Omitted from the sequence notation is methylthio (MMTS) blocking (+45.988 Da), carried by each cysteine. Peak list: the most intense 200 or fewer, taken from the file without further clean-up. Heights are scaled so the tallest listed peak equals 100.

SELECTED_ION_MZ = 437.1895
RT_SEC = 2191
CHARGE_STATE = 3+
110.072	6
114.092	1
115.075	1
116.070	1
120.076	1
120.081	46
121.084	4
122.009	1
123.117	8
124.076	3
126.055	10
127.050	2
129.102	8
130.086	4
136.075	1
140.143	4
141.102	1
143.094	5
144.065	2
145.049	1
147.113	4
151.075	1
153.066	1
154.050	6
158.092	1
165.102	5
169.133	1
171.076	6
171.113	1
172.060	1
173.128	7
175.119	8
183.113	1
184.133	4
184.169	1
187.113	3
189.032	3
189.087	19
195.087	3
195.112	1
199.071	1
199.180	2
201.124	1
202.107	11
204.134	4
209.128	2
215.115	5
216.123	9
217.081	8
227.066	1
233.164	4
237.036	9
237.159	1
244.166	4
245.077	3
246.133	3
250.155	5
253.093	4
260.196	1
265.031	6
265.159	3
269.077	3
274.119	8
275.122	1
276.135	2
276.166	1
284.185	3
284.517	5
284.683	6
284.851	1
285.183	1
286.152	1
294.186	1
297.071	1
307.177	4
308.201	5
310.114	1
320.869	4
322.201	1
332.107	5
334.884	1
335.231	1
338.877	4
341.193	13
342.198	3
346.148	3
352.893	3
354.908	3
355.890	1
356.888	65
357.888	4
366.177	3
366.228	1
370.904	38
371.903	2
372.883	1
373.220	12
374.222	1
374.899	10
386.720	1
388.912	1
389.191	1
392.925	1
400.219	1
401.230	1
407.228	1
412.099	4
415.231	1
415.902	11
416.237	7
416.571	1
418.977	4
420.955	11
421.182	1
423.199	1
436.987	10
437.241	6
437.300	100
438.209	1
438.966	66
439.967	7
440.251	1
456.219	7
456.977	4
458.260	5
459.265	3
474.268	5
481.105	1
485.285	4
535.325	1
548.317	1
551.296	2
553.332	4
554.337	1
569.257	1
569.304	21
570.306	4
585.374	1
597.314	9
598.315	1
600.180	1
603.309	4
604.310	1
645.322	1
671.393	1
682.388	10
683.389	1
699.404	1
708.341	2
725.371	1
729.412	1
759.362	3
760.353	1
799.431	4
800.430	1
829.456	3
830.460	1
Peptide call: SEDCFILDHGK [high, 99%]
Modifications: only the fixed ones | Molecular formula: C55H84N14O19S2 | Calculated mass: 1308.5479 Da | Error: -0.9 ppm | Bond coverage: 9 of 10 | Neutral mass: 1308.547 Da | Residues whose order the peaks leave open: S1-E2
Assignments: 120.081: imm(F) | 569.304: y5 | 189.087: a2 | 341.193: y3 | 682.388: y6 | 217.081: b2 | 129.102: y1-H2O | 456.219: y4 | 110.072: imm(H) | 332.107: b3 | 147.113: y1 | 121.084: imm(F) 13C | 204.134: y2 | 412.099: internal-DCF | 570.306: y5 13C | 130.086: y1-NH3 | 829.456: y7 | 366.177: internal-LDH | 342.198: y3 13C | 551.296: y5-H2O | 423.199: internal-LDHG | 438.209: y4-H2O | 199.071: b2-H2O | 830.460: y7 13C | 683.389: y6 13C | 415.231: y7^2 | 481.105: b4 | 310.114: internal-DHG

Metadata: Species listed for the study: Caenorhabditis elegans and Homo sapiens. Conditions of this sample: strain: HEK293; material: cells; extract: anti-HA immunoprecipitate; method: Q Exactive HF, HCD. The peptides come from proteins digested with trypsin. Fragmentation = HCD.